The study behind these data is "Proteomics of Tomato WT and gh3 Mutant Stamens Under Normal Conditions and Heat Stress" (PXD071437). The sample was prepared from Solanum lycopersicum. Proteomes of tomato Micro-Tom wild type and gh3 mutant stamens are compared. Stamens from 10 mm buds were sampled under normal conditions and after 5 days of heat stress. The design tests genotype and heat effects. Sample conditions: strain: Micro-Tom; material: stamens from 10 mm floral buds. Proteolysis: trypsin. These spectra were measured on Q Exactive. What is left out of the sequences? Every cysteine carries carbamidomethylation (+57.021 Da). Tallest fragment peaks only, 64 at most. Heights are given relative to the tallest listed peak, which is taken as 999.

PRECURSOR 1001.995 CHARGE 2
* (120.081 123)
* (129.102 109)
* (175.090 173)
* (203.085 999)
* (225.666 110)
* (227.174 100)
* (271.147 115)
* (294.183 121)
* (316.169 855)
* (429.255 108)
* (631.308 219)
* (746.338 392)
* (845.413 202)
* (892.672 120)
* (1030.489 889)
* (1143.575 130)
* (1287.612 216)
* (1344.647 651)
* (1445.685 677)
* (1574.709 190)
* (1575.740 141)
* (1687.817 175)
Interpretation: AMLLETGGSIGQVDSSYFK - 99%
PTMs: none; Theoretical neutral mass: 2001.9717 Da; Intensity explained: 93%; Bond coverage: 12 of 18; Order not fixed by the main ion series: A1-M2, G8-S9, G11-Q12, S15-Y17, F18-K19
Peaks accounted for:
120.081 → F immonium
129.102 → y1-H2O
175.090 → a2
203.085 → b2
227.174 → internal LL
294.183 → y2
316.169 → b3
429.255 → b4
631.308 → y5
746.338 → y6
845.413 → y7
1030.489 → y9
1143.575 → y10
1287.612 → y12
1344.647 → y13
1445.685 → y14
1574.709 → y15
1687.817 → y16